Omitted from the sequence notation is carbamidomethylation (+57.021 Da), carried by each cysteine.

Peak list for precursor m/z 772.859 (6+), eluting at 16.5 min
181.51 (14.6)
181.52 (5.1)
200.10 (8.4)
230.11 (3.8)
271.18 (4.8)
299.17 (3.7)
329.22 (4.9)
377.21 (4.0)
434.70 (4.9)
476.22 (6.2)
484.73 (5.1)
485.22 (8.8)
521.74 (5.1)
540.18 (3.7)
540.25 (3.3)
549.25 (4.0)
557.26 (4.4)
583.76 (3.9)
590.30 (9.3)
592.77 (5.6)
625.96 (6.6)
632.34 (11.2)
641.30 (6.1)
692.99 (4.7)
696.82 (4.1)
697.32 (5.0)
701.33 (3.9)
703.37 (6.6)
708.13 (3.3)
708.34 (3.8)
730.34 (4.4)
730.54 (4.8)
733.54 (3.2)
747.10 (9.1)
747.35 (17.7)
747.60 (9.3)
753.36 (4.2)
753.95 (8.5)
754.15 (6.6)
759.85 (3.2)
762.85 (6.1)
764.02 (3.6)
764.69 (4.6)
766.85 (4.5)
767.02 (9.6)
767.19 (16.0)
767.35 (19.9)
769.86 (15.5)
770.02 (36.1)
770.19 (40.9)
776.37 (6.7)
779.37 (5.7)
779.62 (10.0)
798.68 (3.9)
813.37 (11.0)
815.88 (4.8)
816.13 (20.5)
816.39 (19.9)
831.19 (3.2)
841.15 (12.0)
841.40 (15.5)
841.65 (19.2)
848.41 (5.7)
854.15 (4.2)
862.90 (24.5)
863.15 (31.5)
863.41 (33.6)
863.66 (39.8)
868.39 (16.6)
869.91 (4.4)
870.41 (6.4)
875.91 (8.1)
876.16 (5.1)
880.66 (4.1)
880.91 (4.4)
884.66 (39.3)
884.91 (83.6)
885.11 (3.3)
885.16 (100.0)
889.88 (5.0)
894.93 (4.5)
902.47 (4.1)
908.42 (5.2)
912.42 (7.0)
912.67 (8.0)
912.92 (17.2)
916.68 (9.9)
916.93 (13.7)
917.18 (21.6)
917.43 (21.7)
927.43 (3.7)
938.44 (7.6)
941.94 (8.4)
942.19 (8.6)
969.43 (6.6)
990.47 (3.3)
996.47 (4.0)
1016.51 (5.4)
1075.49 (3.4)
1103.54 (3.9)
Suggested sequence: KTVNM[Oxidation]YDTQSSTFQPRPEGPFEAEHITDQPAAHEHFDTTR, high
Backbone bonds with an ion: 15 of 39 | From protein: Uncharacterized protein (CHLRE_12g545850v5, A8IY81) | Residues: 19-58 | Taxon: Chlamydomonas reinhardtii | Neutral mass: 4631.110 Da
Ion assignments: {"329.22": "b3", "377.21": "y3", "434.70": "b7^2", "476.22": "b8-18^2", "485.22": "b8^2", "521.74": "y8^2", "540.25": "b9-18^2", "549.25": "b9^2", "557.26": "y9^2", "583.76": "b10-18^2", "590.30": "b5", "592.77": "b10^2", "625.96": "y16^3", "641.30": "y11^2", "696.82": "y12-17^2", "697.32": "y12-17^2 isotope", "753.36": "b6", "769.86": "p-18^6", "770.02": "p-17^6", "770.19": "p-17^6 isotope", "776.37": "y6", "813.37": "y14^2", "868.39": "b7", "869.91": "y15^2", "870.41": "y15^2 isotope", "938.44": "y16^2", "941.94": "b16-18^2", "969.43": "b8", "990.47": "b17-18^2"}

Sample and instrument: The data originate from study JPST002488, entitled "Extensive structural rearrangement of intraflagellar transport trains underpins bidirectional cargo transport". This sample is of Chlamydomonas reinhardtii origin. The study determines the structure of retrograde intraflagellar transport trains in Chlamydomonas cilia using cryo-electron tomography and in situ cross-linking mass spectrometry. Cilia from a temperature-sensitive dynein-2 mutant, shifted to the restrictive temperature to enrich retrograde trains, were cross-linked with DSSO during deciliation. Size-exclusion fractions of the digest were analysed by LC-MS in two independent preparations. Sample details: strain: CC-4422 (dhc1b-3, mt+); genotype: dhc1b-3 temperature-sensitive dynein-2 heavy chain mutant; material: cilia; treatment: 34 °C for 10 hours, in situ DSSO cross-linking; medium: Tris-acetate-phosphate (TAP); extract: DSSO cross-linked peptides, size exclusion chromatography fraction; fraction: SEC B2. Protease for the digest: trypsin. Recorded on Orbitrap Eclipse.